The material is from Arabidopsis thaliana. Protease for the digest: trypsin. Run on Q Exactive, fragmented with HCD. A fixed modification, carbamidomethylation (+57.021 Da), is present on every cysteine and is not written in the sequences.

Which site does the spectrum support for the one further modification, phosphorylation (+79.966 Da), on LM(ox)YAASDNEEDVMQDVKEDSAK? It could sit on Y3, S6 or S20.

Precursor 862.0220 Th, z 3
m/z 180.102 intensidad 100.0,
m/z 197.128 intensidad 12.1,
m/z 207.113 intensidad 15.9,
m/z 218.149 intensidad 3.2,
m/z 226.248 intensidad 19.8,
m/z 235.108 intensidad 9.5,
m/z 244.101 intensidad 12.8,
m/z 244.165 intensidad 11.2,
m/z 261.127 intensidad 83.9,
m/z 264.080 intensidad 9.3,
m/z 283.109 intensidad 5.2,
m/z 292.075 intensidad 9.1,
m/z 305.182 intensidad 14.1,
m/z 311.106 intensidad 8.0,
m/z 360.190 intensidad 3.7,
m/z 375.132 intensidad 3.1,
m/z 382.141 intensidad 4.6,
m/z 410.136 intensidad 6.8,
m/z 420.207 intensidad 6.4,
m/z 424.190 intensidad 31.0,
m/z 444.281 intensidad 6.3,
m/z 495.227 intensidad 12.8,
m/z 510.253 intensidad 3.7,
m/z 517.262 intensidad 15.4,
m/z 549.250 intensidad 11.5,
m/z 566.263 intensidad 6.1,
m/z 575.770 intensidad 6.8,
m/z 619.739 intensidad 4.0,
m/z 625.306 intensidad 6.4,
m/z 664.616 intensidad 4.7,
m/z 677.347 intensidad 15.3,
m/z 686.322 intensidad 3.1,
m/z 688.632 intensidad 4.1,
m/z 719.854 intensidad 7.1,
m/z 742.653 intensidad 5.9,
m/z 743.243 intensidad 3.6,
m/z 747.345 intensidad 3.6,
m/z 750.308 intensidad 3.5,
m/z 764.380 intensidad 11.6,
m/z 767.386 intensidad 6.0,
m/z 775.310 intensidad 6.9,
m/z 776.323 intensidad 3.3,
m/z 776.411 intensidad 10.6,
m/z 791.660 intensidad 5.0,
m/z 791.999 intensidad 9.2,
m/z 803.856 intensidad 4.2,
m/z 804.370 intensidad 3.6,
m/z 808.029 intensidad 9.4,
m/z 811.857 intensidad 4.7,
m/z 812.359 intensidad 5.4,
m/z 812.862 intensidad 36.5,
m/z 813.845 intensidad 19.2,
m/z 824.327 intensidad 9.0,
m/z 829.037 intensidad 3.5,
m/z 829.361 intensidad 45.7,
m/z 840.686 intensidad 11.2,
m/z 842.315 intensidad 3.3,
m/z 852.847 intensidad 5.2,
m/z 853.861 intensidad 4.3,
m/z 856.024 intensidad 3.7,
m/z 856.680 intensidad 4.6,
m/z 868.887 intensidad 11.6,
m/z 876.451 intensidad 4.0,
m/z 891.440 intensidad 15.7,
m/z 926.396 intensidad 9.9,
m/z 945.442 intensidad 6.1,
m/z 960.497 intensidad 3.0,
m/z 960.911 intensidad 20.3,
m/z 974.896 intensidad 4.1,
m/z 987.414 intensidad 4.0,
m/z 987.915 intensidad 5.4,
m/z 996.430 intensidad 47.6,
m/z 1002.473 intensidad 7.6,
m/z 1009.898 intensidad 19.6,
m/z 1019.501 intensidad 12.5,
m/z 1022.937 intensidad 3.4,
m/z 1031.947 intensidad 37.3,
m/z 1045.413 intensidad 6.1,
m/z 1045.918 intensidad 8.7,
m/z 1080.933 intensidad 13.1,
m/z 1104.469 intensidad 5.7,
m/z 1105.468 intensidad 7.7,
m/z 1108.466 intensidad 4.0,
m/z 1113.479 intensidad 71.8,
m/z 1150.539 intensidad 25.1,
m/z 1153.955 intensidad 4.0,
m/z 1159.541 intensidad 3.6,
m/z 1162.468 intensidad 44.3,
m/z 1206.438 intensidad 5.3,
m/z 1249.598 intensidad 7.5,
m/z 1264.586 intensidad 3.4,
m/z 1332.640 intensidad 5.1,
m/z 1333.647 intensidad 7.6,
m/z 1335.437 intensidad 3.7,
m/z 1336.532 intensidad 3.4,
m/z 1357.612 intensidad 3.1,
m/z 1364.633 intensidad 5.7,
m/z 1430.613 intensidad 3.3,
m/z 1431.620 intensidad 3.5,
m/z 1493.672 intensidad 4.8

The modified residue is S6: LM(ox)YAAS(ph)DNEEDVMQDVKEDSAK. The fragment evidence, b3 at 424.190, b4 at 495.227 and y19(2+) at 1080.933, agrees with S6 but not with Y3. It is S6, and not S20, that fits y6 at 677.347, y8 at 891.440 and y10 at 1150.539.

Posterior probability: 0.99
What each peak is: 197.128: b2-CH4SO; 207.113: int. YA-CO; 218.149: y2; 235.108: int. YA; 261.127: b2; 283.109: int. M(ox)Y-CO; 305.182: y3; 311.106: int. M(ox)Y; 360.190: b3-CH4SO; 375.132: int. MQD; 382.141: int. M(ox)YA; 420.207: y4; 424.190: b3; 495.227: b4; 510.253: y9(2+); 549.250: y5; 566.263: b5; 575.770: y10(2+); 625.306: y11(2+); 677.347: y6; 747.345: y13(2+); 750.308: b7-H3PO4; 775.310: y20(3+); 776.411: y7; 811.857: y14(2+); 812.359: y14(2+)+i; 824.327: y21(3+); 829.361: precursor-H3PO4(3+); 840.686: precursor-CH4SO(3+); 856.024: precursor-H2O(3+); 868.887: y15(2+); 891.440: y8; 926.396: y16(2+); 960.911: y17-H3PO4(2+); 996.430: y18-H3PO4(2+); 1002.473: y9-NH3; 1009.898: y17(2+); 1019.501: y9; 1031.947: y19-H3PO4(2+); 1045.413: y18(2+); 1045.918: y18(2+)+i; 1080.933: y19(2+); 1113.479: y20-H3PO4(2+); 1150.539: y10; 1153.955: y20-NH3(2+); 1162.468: y20(2+); 1249.598: y11; 1335.437: b11; 1336.532: b12-H3PO4; 1364.633: y12; 1493.672: y13